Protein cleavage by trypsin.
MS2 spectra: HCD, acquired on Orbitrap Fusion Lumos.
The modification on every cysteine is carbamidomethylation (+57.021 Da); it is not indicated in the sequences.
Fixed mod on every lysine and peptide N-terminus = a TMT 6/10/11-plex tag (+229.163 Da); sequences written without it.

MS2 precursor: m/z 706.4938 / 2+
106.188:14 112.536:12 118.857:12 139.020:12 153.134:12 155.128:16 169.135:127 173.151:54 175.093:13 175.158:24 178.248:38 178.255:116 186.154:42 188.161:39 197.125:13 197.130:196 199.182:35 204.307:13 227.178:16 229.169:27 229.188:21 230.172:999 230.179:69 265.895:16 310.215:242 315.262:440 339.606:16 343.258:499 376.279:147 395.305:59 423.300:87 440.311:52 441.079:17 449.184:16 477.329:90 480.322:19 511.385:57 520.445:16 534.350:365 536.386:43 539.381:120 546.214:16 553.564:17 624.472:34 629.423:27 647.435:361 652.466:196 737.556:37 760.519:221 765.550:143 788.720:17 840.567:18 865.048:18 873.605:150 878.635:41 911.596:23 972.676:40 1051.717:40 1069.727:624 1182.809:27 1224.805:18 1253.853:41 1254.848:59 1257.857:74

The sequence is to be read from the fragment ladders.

The neutral mass is 1410.973 Da for the 2+ precursor at m/z 706.4938.

y series, C-terminal residue first, counted from water plus a proton (19.018):
y1 376.279: +357.261 = K(+229.16)
y2 477.329: +101.050 = T
y3 534.350: +57.021 = G
y4 647.435: +113.085 = L/I
y5 760.519: +113.084 = L/I
y6 873.605: +113.086 = L/I
y7 972.676: +99.071 = V
y8 1069.727: +97.051 = P
The whole peptide (MH+) lies 342.25 above the last y ion, matching L/I with the terminal +229.16

Starting from a proton (1.007), the b series reads from the N-terminus:
b1 343.258: +342.251 = L/I with the terminal +229.16
b2 440.311: +97.053 = P
b3 539.381: +99.070 = V
b4 652.466: +113.085 = L/I
b5 765.550: +113.084 = L/I
b6 878.635: +113.085 = L/I
Between the last b ion and the whole peptide (MH+ - H2O): 515.33 = a stretch that the mass alone does not identify

The matched peptide is LPVLILGTK, calculated mass 1410.958 Da. Note that the steps do not separate L from I.

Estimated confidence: 99%
Labelled peaks: PV-CO internal 169.135, PV internal 197.130, LI-CO internal 199.182, LI internal 227.178, whole tag 230.172, PVL internal 310.215, a1 315.262, b1 343.258, y1 376.279, PVLI internal 423.300, b2 440.311, y2 477.329, a3 511.385, y3 534.350, PVLIL internal 536.386, b3 539.381, a4 624.472, y4-H2O 629.423, y4 647.435, b4 652.466, a5 737.556, y5 760.519, b5 765.550, y6 873.605, b6 878.635, y7 972.676, y8-H2O 1051.717, y8 1069.727